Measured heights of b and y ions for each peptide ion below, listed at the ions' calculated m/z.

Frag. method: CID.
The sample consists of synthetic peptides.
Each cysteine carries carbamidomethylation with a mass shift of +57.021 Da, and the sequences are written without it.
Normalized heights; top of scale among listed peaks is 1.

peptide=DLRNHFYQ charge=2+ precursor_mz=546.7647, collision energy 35
310.140 (I=0.39) [y_2+],
318.664 (I=0.05) [b_5++],
354.659 (I=0.01) [y_5++],
385.219 (I=0.05) [b_3+],
392.198 (I=0.46) [b_6++],
432.709 (I=0.04) [y_6++],
457.208 (I=0.10) [y_3+],
473.730 (I=1.00) [b_7++],
489.251 (I=0.64) [y_7++],
499.262 (I=0.06) [b_4+],
594.267 (I=0.03) [y_4+],
636.321 (I=0.34) [b_5+],
708.310 (I=0.03) [y_5+],
783.390 (I=0.50) [b_6+],
864.411 (I=0.02) [y_6+],
946.453 (I=0.25) [b_7+]

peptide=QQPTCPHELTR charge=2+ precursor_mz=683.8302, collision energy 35
257.124 (I=0.14) [b_2+],
555.772 (I=0.43) [y_9++],
619.801 (I=0.14) [y_10++],
752.405 (I=0.43) [y_6+],
1110.536 (I=1.00) [y_9+]

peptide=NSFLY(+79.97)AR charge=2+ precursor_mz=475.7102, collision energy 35
175.119 (I=0.01) [y_1+],
202.082 (I=0.24) [b_2+],
246.156 (I=0.07) [y_2+],
301.639 (I=0.02) [y_4++],
349.151 (I=0.58) [b_3+],
375.173 (I=0.20) [y_5++],
418.689 (I=0.17) [y_6++],
462.235 (I=0.23) [b_4+],
489.186 (I=0.64) [y_3+],
602.270 (I=1.00) [y_4+],
705.264 (I=0.04) [b_5+],
749.338 (I=0.85) [y_5+],
776.302 (I=0.02) [b_6+],
836.370 (I=0.02) [y_6+]

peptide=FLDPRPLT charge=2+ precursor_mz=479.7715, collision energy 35
233.150 (I=0.63) [y_2+],
261.160 (I=0.43) [b_2+],
330.202 (I=0.02) [y_3+],
349.695 (I=0.03) [y_6++],
363.700 (I=0.04) [b_6++],
376.187 (I=0.48) [b_3+],
406.237 (I=0.28) [y_7++],
420.242 (I=0.85) [b_7++],
583.356 (I=1.00) [y_5+],
629.341 (I=0.03) [b_5+],
698.383 (I=0.92) [y_6+],
726.393 (I=0.12) [b_6+],
811.467 (I=0.03) [y_7+],
839.477 (I=0.37) [b_7+]

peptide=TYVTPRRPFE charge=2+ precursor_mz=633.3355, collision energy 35
265.118 (I=0.97) [b_2+],
295.129 (I=0.12) [y_2+],
364.187 (I=0.27) [b_3+],
392.182 (I=0.42) [y_3+],
401.222 (I=0.46) [y_6++],
437.748 (I=0.47) [b_7++],
451.746 (I=0.22) [y_7++],
465.234 (I=0.14) [b_4+],
486.275 (I=0.20) [b_8++],
501.280 (I=0.29) [y_8++],
548.283 (I=0.47) [y_4+],
559.809 (I=1.00) [b_9++],
562.287 (I=0.05) [b_5+],
582.812 (I=0.34) [y_9++],
704.384 (I=0.05) [y_5+],
718.388 (I=0.20) [b_6+],
801.437 (I=0.25) [y_6+],
874.489 (I=0.41) [b_7+],
902.484 (I=0.17) [y_7+],
971.542 (I=0.03) [b_8+],
1001.553 (I=0.27) [y_8+],
1118.611 (I=0.08) [b_9+]

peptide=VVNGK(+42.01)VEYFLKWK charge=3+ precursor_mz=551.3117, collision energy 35
199.144 (I=0.04) [b_2+],
442.755 (I=0.01) [y_6++],
670.374 (I=0.06) [y_10++],
727.396 (I=1.00) [y_11++],
768.425 (I=0.02) [b_7+],
776.930 (I=0.09) [y_12++]

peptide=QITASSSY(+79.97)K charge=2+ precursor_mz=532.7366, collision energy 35
242.150 (I=0.12) [b_2+],
326.123 (I=0.34) [y_5++],
343.198 (I=0.04) [b_3+],
361.641 (I=0.01) [y_6++],
390.142 (I=0.08) [y_2+],
412.165 (I=0.73) [y_7++],
414.235 (I=0.03) [b_4+],
468.707 (I=0.02) [y_8++],
477.174 (I=0.22) [y_3+],
501.267 (I=0.21) [b_5+],
564.207 (I=0.54) [y_4+],
588.299 (I=0.07) [b_6+],
651.239 (I=1.00) [y_5+],
675.331 (I=0.05) [b_7+],
722.276 (I=0.41) [y_6+],
823.323 (I=0.70) [y_7+],
918.360 (I=0.02) [b_8+],
936.407 (I=0.02) [y_8+]